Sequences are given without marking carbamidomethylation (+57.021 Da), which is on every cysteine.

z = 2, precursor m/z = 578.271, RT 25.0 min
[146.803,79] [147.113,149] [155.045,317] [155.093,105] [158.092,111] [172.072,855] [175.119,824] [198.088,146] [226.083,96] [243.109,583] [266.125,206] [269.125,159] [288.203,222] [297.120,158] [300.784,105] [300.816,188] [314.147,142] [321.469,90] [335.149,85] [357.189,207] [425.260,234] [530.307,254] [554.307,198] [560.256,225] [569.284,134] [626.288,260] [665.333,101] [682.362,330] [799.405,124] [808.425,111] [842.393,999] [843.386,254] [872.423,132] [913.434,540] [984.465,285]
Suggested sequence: GNAACQEHLR (confidence 99%)
Modifications: only the fixed ones
Molecular formula: C45H74N18O16S
Measured neutral mass: 1154.527 Da
Order not shown by the fragments: G1-N2
Labelled peaks: 155.05 = b2-NH3, 158.09 = y1-NH3, 172.07 = b2, 175.12 = y1, 226.08 = b3-NH3, 243.11 = b3, 288.20 = y2, 297.12 = b4-NH3, 314.15 = b4, 425.26 = y3, 554.31 = y4, 665.33 = y5-NH3, 682.36 = y5, 842.39 = y6, 913.43 = y7, 984.47 = y8

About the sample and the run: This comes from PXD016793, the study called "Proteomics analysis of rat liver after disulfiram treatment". Origin (species): Rattus norvegicus. The sample: strain: Sprague-Dawley; material: liver; treatment: none (standard diet alone); dose: 0 mg/kg body weight; medium: standard diet; time: 12 weeks. The digest was prepared with trypsin. These are HCD spectra acquired on Q Exactive.